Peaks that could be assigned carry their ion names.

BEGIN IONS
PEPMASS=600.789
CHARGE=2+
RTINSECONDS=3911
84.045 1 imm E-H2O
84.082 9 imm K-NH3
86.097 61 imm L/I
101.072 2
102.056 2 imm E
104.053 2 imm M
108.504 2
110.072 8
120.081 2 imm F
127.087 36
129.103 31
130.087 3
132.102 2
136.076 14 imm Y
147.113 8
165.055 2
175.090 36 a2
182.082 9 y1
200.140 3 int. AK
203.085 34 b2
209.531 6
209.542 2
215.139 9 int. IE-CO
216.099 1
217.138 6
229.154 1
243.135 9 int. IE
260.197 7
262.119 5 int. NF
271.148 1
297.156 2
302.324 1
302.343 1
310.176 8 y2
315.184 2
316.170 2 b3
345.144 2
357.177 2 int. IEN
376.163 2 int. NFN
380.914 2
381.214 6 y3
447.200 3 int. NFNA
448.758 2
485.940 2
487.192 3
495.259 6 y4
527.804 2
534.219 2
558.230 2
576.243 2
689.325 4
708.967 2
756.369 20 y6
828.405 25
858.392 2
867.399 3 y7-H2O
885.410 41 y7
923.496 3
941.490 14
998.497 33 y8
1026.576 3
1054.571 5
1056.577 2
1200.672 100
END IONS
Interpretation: AMIENFNAKY
Match probability: 99%
Formula: C54H81N13O16S | Calculated monoisotopic mass: 1199.5645 Da | Intensity explained: 52% | Bond coverage: 7 of 9 | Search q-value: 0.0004 | Measured neutral mass: 1199.563 Da

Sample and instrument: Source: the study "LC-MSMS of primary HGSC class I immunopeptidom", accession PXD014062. Sampled organism(s): Homo sapiens. Conditions of this sample: material: ovarian tumor tissue; clinical group: high-grade serous ovarian carcinoma; extract: MHC class I immunoprecipitated peptides (W6/32). Undigested sample; no protease applied. The mass spectrometer was Q Exactive HF.